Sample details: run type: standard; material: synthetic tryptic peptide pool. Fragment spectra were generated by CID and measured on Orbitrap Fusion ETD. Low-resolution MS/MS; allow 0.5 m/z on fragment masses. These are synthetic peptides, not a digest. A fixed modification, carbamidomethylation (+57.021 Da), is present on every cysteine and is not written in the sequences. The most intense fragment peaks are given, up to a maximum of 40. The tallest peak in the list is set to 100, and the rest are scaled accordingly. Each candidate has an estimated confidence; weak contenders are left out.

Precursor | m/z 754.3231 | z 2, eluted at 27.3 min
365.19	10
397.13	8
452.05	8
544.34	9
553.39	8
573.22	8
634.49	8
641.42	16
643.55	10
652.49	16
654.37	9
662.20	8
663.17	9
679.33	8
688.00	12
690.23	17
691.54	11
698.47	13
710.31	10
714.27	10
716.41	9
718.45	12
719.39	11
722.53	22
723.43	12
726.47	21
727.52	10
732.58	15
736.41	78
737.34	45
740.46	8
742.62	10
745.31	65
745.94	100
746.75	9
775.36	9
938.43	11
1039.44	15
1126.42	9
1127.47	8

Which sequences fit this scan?
QQGQQYSHVSCW
Chance of being right: 0.99

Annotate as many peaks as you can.
y2 365.19
y3 452.05
b5-NH3 553.39
b11++ 652.49
y11++ 690.23
b6-NH3 716.41
precursor-H2O++ 745.31
y6 775.36
y7 938.43
b9-NH3 1039.44
b10-NH3 1126.42